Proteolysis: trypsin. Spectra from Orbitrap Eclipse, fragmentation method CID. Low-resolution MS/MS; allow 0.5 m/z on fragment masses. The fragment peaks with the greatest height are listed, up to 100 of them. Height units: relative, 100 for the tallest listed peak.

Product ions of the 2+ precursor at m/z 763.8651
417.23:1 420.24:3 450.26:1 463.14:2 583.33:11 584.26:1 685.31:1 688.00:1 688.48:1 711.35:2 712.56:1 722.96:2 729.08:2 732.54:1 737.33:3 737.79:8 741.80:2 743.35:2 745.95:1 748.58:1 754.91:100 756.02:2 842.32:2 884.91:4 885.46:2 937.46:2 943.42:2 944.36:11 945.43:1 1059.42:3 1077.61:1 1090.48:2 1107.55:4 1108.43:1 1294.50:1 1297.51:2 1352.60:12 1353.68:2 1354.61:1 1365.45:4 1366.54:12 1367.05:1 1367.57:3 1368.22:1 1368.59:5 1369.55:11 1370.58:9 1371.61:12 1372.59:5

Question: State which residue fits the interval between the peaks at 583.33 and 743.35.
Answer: The gap equals 160.02 and corresponds to cysteine (C) with carbamidomethylation, which has a residue mass of 160.03.

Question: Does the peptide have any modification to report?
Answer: Yes. Modification(s): a TMTpro tag on the N-terminus and carbamidomethylation on C3.

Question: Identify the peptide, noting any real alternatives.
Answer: (+304.21)-YDC(+57.02)VTFFDR
ID confidence: very high

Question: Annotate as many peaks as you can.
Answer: 420.24 (y3-NH3), 583.33 (b2), 743.35 (b3), 754.91 (precursor-H2O++), 943.42 (b5), 944.36 (y7), 945.43 (y7 isotope), 1059.42 (y8), 1090.48 (b6), 1352.60 (b8), 1353.68 (b8 isotope)

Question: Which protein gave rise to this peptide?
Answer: Putative oxidoreductase (Putative secreted protein) (KY5_7082, A0A291QJV4), residues 153 to 161.

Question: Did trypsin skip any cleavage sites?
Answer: No missed cleavages.

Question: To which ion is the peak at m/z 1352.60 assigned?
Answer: m/z 1352.60 = b8; the first 8 residues (YDCVTFFD), charge 1+.